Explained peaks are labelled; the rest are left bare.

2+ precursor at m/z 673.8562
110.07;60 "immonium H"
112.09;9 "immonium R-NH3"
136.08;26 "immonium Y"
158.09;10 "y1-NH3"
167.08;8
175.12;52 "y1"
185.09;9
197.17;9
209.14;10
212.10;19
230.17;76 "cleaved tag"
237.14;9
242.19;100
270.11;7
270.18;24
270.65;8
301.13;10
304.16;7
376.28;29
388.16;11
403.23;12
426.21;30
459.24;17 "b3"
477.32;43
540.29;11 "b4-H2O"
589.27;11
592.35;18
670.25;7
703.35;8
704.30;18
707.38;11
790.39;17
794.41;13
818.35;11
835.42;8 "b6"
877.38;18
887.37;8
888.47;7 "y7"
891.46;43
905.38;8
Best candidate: (tmt)-GGDVNYLSHR, 90%
Modifications: a TMT 6/10/11-plex tag on the N-terminus | Chemical formula: C55[13C]4H92N17[15N]O18 | Theoretical neutral mass: 1345.6942 Da | Matched intensity: 34% | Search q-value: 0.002 | Protein match: Actin-binding Rho-activating protein (Abra, Q8BUZ1) | Measured neutral mass: 1345.698 Da

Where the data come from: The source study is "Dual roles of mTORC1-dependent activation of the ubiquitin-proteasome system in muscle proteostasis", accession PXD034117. The sample was prepared from Mus musculus. Protease for the digest: trypsin. Measured on Q Exactive HF.